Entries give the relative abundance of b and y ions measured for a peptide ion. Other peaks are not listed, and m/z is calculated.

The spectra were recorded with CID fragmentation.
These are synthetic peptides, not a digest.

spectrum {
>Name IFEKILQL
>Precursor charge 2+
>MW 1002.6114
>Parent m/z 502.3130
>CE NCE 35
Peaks
260.160[140] <y2>;
261.160[360] <b2>;
372.736[20] <b6++>;
373.245[80] <y3>;
390.202[70] <b3>;
436.766[829] <b7++>;
445.771[80] <y7++>;
486.329[40] <y4>;
518.297[40] <b4>;
614.424[100] <y5>;
631.381[120] <b5>;
743.466[999] <y6>;
744.465[679] <b6>;
872.524[320] <b7>;
890.535[10] <y7>
}

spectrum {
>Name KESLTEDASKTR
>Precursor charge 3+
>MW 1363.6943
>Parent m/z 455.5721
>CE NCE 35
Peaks
173.092[20] <b3++>;
175.119[50] <y1>;
202.634[30] <y3++>;
229.634[10] <b4++>;
246.150[80] <y4++>;
258.145[30] <b2>;
276.167[120] <y2>;
281.669[330] <y5++>;
339.182[340] <y6++>;
345.177[50] <b3>;
402.193[40] <b7++>;
403.704[40] <y7++>;
404.262[150] <y3>;
437.711[160] <b8++>;
491.294[230] <y4>;
510.770[90] <y9++>;
545.275[140] <b10++>;
554.286[529] <y10++>;
559.309[70] <b5>;
562.331[190] <y5>;
595.799[40] <b11++>;
618.807[999] <y11++>;
677.358[100] <y6>;
688.351[50] <b6>;
803.378[110] <b7>;
806.400[40] <y7>;
874.415[10] <b8>;
907.448[40] <y8>;
961.447[10] <b9>
}

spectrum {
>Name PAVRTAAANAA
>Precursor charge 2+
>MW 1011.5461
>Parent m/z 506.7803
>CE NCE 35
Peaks
161.092[20] <y2>;
169.097[20] <b2>;
268.166[10] <b3>;
275.135[30] <y3>;
334.198[20] <b7++>;
346.172[30] <y4>;
369.716[60] <b8++>;
417.209[30] <y5>;
424.267[40] <b4>;
426.738[769] <b9++>;
458.254[30] <y10++>;
462.257[999] <b10++>;
488.246[90] <y6>;
525.314[10] <b5>;
596.352[80] <b6>;
667.389[180] <b7>;
738.426[180] <b8>;
745.395[10] <y8>;
844.464[40] <y9>;
852.469[90] <b9>;
915.501[10] <y10>
}

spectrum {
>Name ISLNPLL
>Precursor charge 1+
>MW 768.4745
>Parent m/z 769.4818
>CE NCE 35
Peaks
245.186[20] <y2>;
314.207[10] <b3>;
342.239[999] <y3>;
428.250[639] <b4>;
456.282[260] <y4>;
525.303[200] <b5>;
569.366[90] <y5>;
638.387[769] <b6>;
656.398[90] <y6>
}

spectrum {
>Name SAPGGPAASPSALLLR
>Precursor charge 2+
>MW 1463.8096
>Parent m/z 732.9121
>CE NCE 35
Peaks
548.330[20] <y11++>;
609.299[30] <b8>;
653.878[999] <y14++>;
696.331[20] <b9>;
769.493[40] <y7>;
856.525[70] <y8>;
927.562[20] <y9>;
1095.652[50] <y11>
}

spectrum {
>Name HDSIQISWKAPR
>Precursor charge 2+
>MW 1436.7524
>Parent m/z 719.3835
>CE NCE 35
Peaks
272.172[363] <y2>;
340.125[590] <b3>;
343.209[409] <y3>;
347.680[45] <b6++>;
429.253[91] <y7++>;
453.209[272] <b4>;
471.304[227] <y4>;
484.235[136] <b8++>;
493.283[91] <y8++>;
548.283[91] <b9++>;
549.825[227] <y9++>;
581.268[363] <b5>;
583.801[136] <b10++>;
593.341[136] <y10++>;
632.328[272] <b11++>;
650.854[227] <y11++>;
657.383[726] <y5>;
694.352[636] <b6>;
744.415[999] <y6>;
781.384[136] <b7>;
857.499[772] <y7>;
967.463[272] <b8>;
985.558[772] <y8>;
1095.558[272] <b9>;
1098.642[636] <y9>;
1166.595[272] <b10>;
1263.648[363] <b11>
}

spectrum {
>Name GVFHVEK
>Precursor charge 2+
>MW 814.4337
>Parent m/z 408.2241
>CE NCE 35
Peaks
147.113[70] <y1>;
157.097[140] <b2>;
256.645[20] <y4++>;
276.155[40] <y2>;
304.166[30] <b3>;
330.179[999] <y5++>;
375.224[130] <y3>;
379.713[140] <y6++>;
441.224[60] <b4>;
512.283[260] <y4>;
540.293[80] <b5>;
659.351[729] <y5>;
669.336[260] <b6>
}